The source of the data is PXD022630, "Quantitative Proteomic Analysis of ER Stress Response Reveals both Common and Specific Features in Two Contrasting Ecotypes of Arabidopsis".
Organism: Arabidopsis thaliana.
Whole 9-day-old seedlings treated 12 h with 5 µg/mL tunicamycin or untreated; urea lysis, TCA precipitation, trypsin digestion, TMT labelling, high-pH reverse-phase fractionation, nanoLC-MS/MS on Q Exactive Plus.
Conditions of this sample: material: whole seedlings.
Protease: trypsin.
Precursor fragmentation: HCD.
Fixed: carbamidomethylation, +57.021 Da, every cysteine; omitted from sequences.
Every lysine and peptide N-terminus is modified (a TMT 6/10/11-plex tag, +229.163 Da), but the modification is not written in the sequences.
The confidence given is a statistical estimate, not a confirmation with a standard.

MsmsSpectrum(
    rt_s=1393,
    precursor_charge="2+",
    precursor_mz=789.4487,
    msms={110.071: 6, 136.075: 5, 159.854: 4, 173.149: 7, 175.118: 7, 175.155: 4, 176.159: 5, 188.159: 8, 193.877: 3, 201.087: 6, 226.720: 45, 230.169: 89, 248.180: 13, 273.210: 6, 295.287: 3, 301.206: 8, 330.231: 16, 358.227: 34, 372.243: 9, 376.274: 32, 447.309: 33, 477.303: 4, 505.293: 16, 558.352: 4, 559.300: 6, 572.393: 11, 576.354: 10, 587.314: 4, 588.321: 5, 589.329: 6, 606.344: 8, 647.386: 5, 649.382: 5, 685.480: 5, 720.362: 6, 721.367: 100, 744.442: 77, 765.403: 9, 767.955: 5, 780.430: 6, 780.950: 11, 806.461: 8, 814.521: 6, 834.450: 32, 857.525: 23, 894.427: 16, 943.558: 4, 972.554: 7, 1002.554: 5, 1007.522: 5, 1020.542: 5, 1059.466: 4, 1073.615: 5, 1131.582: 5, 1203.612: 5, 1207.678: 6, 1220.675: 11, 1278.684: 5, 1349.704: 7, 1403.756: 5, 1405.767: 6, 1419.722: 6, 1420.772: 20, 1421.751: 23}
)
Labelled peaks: 201.09 = int(AE) | 230.17 = whole tag | 330.23 = a1 | 358.23 = b1 | 376.27 = y1 | 447.31 = y2 | 477.30 = a2 | 505.29 = b2 | 558.35 = y3-H2O | 576.35 = y3 | 588.32 = b3-H2O | 606.34 = b3 | 647.39 = y4 | 721.37 = b4 | 744.44 = y5 | 780.43 = prec-H2O++ | 806.46 = a5 | 834.45 = b5 | 857.53 = y6 | 972.55 = y7 | 1002.55 = b7 | 1073.62 = y8 | 1131.58 = b8 | 1220.68 = y9
Possible peptides: {"QFTDIPAEAK": "very strong, 99%"}
Modifications: only the fixed ones
Calculated monoisotopic mass: 1576.8867 Da
Error: -2.4 ppm
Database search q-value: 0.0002
Precursor neutral mass: 1576.883 Da
Residues the ladder does not order: none